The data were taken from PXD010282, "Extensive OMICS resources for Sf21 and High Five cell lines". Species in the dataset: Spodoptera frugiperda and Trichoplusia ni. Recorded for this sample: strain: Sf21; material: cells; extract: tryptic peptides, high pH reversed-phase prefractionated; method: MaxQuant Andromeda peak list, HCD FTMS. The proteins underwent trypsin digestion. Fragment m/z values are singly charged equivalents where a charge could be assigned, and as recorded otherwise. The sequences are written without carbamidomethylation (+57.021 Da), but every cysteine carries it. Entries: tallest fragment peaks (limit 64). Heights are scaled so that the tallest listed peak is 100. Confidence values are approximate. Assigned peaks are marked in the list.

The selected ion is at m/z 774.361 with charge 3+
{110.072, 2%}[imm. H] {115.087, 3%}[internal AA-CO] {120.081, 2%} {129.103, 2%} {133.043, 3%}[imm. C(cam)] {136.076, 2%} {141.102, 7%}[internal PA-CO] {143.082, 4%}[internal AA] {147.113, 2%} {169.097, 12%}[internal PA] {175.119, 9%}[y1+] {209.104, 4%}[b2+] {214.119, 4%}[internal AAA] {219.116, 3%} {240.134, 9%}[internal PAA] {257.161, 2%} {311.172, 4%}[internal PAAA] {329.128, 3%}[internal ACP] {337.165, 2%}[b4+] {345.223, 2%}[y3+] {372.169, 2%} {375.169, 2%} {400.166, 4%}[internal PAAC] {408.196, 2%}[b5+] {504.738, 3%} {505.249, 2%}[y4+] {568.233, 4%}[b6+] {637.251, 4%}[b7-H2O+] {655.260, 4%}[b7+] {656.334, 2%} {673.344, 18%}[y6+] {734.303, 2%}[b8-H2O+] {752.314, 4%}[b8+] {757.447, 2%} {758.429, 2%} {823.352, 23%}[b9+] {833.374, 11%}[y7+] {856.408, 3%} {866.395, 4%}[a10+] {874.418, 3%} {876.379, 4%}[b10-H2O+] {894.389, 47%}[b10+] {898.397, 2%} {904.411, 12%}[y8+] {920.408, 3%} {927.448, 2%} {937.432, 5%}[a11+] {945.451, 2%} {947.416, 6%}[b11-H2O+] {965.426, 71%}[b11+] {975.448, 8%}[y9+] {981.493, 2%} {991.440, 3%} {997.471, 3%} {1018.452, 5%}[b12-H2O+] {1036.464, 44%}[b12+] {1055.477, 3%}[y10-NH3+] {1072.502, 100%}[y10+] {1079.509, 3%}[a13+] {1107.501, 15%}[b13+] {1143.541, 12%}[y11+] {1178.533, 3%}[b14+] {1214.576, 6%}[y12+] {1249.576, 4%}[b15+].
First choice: AHGAACSPAAAAAAAPAACPACGLR
How sure: very high, 99%
Alternatives: none close
Mods: only the fixed ones
Calculated mass: 2320.0623 Da
Bonds covered: 20 of 24
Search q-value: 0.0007
Organism: Spodoptera frugiperda
Observed mass: 2320.061 Da
Stretches of unproven order: A1-H2, G3-A4, P20-A21, G23-L24